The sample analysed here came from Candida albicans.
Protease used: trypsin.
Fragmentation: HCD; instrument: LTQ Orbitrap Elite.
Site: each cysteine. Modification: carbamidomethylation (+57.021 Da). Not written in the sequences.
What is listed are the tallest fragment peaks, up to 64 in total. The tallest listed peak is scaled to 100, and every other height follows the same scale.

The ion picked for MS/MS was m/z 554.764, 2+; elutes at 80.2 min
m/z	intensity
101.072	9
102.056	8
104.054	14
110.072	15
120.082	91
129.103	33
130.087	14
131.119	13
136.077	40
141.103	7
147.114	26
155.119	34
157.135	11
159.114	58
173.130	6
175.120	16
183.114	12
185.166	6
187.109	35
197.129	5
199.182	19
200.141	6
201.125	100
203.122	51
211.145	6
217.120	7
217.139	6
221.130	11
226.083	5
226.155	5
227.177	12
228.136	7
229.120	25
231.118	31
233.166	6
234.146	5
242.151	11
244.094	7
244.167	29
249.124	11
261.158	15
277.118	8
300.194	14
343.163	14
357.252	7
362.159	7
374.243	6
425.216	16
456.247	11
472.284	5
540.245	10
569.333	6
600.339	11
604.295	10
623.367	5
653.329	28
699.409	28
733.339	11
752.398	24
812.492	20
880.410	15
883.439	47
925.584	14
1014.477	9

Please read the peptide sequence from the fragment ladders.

The precursor has m/z 554.764 and charge 2+, which gives a neutral mass of 1107.513 Da.

The y-ion series, read from the C-terminus, with a start of 19.018 (water plus a proton):
y1 147.114: +128.096 = K
y2 261.158: +114.044 = N
y3 374.243: +113.085 = L/I
y5 604.295: +230.052 = a gap consistent with D + D
y6 733.339: +129.044 = E
y7 880.410: +147.071 = F
Step from the last y ion to MH+: 228.11 = tentatively D + L/I, or E + V, or M + P, order unknown

Result: <228.11>FE<230.052>LNK, incomplete where a mass is shown. Mass does not tell L from I, so L stands for either.

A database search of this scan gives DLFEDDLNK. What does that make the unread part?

DL accounts for the 228.11 gap (calc. 228.111).
DD accounts for the 230.052 gap (calc. 230.054).
Its calculated mass is 1107.508 Da, and the precursor gives 1107.513.

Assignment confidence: 0.99
Peak annotations: 201.13 (a2), 120.08 (imm. F), 129.10 (y1-H2O), 147.11 (y1), 229.12 (b2), 261.16 (y2), 880.41 (y7), 130.09 (y1-NH3), 343.16 (int(DLN)), 733.34 (y6), 604.30 (y5), 102.06 (imm. E), 374.24 (y3)